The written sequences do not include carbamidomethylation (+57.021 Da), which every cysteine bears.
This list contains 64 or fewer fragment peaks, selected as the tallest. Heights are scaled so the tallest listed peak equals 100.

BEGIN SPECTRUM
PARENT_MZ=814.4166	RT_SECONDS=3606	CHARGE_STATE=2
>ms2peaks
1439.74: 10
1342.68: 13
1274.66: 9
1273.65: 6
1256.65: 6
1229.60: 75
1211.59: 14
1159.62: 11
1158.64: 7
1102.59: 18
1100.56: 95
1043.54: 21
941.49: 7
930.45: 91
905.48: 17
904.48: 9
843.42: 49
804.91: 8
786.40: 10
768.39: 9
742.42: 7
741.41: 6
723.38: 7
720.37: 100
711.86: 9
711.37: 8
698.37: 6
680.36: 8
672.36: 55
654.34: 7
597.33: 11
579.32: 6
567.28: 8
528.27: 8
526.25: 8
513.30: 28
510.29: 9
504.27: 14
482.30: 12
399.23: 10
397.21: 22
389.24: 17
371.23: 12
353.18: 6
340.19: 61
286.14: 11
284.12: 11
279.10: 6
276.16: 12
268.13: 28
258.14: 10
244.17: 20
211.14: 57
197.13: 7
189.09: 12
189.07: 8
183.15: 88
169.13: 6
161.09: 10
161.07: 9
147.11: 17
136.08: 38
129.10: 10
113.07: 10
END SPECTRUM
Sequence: TSPIEGLSGNPADLEK, 0.99
Modified residues: none
Monoisotopic mass: 1626.8101 Da
Precursor mass error: +5.3 ppm
Share of listed intensity explained: 79%
Cleavages seen: 13 of 15
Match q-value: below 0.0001
Taxon: Mus musculus
Stretches of unproven order: T1-S2, P11-A12
Fragment matches: 147.11 y1; 276.16 y2; 389.24 y3; 504.27 y4; 672.36 y6; 786.40 y7; 843.42 y8; 930.45 y9; 1043.54 y10; 1100.56 y11; 1229.60 y12; 1342.68 y13; 1439.74 y14; 720.37 y14^2+; 189.09 b2; 286.14 b3; 399.23 b4; 528.27 b5; 698.37 b7; 129.10 y1-H2O; 371.23 y3-H2O; 654.34 y6-H2O; 768.39 y7-H2O; 1211.59 y12-H2O; 711.37 y14-H2O^2+; 711.86 y14-NH3^2+; 268.13 b3-H2O; 567.28 b6-H2O; 680.36 b7-H2O; 161.09 a2; 258.14 a3; 183.15 internal PI-CO; 211.14 internal PI; 284.12 internal PAD; 340.19 internal PIE; 397.21 internal PIEG; 510.29 internal PIEGL; 526.25 internal PADLE; 597.33 internal PIEGLS

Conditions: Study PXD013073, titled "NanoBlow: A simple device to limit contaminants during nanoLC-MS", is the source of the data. Sample: Mus musculus. Experimental condition: material: brain tryptic digest; dose: 100 ng peptide injected. Protease used: trypsin. Instrument used: Q Exactive. Fragmentation used: HCD.